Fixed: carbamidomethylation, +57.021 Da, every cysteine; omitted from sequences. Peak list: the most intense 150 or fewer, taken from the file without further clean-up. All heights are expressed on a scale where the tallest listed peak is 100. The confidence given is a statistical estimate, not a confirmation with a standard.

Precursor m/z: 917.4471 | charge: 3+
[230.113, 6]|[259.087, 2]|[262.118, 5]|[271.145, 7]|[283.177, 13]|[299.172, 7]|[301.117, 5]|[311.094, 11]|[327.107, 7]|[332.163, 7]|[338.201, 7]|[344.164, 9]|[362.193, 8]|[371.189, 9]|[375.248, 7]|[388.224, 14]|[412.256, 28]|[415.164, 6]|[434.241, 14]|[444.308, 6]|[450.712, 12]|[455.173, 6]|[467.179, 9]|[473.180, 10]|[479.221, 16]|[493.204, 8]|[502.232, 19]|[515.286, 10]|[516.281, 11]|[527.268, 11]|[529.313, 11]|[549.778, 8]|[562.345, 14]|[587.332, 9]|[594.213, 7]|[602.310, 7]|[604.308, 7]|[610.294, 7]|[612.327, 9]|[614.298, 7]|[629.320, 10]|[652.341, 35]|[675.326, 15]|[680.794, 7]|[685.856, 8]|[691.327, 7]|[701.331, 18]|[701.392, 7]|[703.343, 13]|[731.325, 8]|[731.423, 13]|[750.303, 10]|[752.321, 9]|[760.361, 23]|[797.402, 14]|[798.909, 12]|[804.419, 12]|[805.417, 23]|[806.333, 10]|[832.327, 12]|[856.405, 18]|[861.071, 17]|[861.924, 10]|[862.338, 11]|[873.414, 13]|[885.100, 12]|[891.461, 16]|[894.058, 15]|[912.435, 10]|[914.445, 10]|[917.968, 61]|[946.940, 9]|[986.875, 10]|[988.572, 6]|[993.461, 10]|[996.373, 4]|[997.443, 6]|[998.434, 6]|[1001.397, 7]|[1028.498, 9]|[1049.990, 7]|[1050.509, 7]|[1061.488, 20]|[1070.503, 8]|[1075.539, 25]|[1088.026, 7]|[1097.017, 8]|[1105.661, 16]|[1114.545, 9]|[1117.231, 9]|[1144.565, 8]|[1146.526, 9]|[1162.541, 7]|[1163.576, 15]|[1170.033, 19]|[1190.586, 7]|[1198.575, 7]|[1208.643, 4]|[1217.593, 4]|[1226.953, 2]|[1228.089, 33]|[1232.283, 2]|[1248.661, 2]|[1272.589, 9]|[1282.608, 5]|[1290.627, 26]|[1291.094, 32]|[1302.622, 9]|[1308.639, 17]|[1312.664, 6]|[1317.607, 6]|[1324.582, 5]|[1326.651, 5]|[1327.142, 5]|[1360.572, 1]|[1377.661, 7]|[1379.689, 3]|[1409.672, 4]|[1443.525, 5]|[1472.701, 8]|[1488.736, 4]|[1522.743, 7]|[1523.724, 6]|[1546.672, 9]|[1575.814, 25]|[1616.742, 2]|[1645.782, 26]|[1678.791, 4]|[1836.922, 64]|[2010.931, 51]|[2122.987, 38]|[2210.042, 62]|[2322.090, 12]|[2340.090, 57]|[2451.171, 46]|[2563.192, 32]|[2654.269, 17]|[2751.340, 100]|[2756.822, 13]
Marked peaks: 515.286 (y5) | 652.341 (y6 +H) | 1208.643 (y11) | 797.402 (y14^2 +PCK) | 861.924 (y15^2 +E) | 2010.931 (y17 +CQ) | 2210.042 (y19 +AQ) | 1170.033 (y20^2 +E) | 1290.627 (y22^2 +QL) | 299.172 (b3 +VAQ) | 412.256 (b4 +L) | 612.327 (b6 +EA) | 1028.498 (b9 +QCQ) | 993.461 (b17^2) | 1049.990 (b18^2 +I) | 1302.622 (b23^2) | 1575.814 (y14-H2O) | 997.443 (y17-NH3^2) | 1061.488 (y18-NH3^2) | 1097.017 (y19-NH3^2) | 2322.090 (y20-NH3) | 1217.593 (y21-H2O^2) | 2563.192 (y22-NH3) | 1317.607 (y23-NH3^2) | 701.331 (int(PCKDTV))
Candidates:
1. VAQLEAQCQEPCKDTVQIHD(-h2o)ITGK, very weak
2. VAQLEAQCQEPCKDTVQIHDIT(-h2o)GK, very weak
The doubt is over which residue is modified.
Precursor neutral mass: 2749.319 Da

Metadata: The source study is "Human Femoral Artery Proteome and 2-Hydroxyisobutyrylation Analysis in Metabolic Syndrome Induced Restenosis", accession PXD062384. Sample species: Homo sapiens. The peptides result from digestion with trypsin. The instrument used was timsTOF Pro. Processing: isotope clusters collapsed and converted to charge 1; other peaks left as measured.